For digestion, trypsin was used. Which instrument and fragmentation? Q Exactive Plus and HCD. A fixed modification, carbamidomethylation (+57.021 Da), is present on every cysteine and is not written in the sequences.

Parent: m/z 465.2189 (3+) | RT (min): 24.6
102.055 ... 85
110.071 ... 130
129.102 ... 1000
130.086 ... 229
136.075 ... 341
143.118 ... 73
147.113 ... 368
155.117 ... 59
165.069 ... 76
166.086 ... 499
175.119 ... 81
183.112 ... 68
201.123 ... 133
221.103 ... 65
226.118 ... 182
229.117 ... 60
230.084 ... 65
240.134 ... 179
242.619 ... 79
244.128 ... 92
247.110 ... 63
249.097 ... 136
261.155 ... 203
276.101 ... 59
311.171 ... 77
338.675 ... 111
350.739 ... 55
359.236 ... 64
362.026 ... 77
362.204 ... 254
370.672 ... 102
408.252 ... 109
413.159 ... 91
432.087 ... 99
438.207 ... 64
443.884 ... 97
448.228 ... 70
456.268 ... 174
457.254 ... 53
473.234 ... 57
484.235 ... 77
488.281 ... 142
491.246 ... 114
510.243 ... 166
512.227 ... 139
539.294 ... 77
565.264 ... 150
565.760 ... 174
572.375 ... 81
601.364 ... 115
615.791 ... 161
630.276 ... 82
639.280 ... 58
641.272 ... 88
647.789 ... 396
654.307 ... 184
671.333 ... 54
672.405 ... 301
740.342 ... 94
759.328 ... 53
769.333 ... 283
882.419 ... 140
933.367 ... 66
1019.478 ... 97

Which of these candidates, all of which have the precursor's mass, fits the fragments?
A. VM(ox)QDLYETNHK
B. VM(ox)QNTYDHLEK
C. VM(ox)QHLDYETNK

Final answer: C, VM(ox)QHLDYETNK. Number of matched b and y ions: 5 for A, 5 for B and 14 for C.

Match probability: 0.99
Assigned peaks:
147.113,y1 +K
261.155,y2 +N
362.204,y3 +T
491.246,y4 +E
654.307,y5 +Y
769.333,y6 +D
882.419,y7 +L
1019.478,y8 +H
510.243,y8++
647.789,y10++ +M(ox)Q
247.110,b2 +VM(ox)
512.227,b4 +QH
740.342,b6 +LD
370.672,b6++
129.102,y1-H2O
130.086,y1-NH3
244.128,y2-NH3
473.234,y4-H2O
565.264,y9-H2O++
565.760,y9-NH3++
615.791,y10-CH4SO++
639.280,y10-NH3++
183.112,b2-CH4SO
311.171,b3-CH4SO
448.228,b4-CH4SO
484.235,a4
443.884,precursor-CH4SO+++
201.123,int LD-CO
229.117,int LD
276.101,int M(ox)Q
413.159,int M(ox)QH
102.055,imm(E)
110.071,imm(H)
136.075,imm(Y)